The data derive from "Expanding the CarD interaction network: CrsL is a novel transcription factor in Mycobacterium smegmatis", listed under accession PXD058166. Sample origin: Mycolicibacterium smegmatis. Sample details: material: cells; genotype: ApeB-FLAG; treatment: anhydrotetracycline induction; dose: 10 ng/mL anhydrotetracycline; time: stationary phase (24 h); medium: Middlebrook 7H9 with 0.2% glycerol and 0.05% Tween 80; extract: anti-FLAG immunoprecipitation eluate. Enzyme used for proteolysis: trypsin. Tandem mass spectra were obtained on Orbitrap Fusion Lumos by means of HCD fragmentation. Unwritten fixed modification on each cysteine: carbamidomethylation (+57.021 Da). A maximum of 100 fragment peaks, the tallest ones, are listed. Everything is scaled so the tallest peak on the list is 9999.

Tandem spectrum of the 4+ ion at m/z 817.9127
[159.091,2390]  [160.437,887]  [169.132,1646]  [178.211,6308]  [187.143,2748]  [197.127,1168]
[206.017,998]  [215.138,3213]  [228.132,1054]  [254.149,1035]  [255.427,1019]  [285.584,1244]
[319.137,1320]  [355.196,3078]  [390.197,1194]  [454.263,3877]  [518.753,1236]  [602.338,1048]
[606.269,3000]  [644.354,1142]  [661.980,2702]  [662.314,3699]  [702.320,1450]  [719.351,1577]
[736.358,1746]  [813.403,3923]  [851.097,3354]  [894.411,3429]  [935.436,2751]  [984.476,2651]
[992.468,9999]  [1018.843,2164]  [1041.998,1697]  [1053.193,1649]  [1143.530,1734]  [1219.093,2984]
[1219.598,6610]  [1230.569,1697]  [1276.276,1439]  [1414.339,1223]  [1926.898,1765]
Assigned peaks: y3 = 390.197 | y5 = 606.269 | y9 = 1143.530 | y10 = 1230.569 | y12 2+ = 736.358 | y15 2+ = 894.411 | y17 2+ = 992.468 | y17 3+ = 661.980 | y18 2+ = 1041.998 | y21 2+ = 1219.093 | y26 3+ = 1018.843 | b2 = 215.138 | b6 = 719.351 | y16-NH3 2+ = 935.436 | b2-H2O = 197.127 | b3-H2O = 254.149 | b6-NH3 = 702.320 | a2 = 187.143 | parent-H2O 4+ = 813.403 | internal GNF = 319.137 | internal PEK = 355.196 | internal PEKV = 454.263 | Imm-W = 159.091 | y17 3+ iso1 = 662.314 | y21 2+ iso1 = 1219.598
Peptide: LTGNFWLPEKVPVSNDIQSWHTLTDNEK
Estimated confidence: 0.90
Modifications: none
Chemical formula: C148H222N38O46
Monoisotopic mass: 3267.6200 Da
Precursor mass error: +0.5 ppm
Intensity explained: 71%
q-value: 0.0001
Measured neutral mass: 3267.622 Da
Order taken from the database: L1-T2, G3-W6, P8-K10, P12-V13, S14-D16, I17-Q18, W20-L23, T24-D25, N26-K28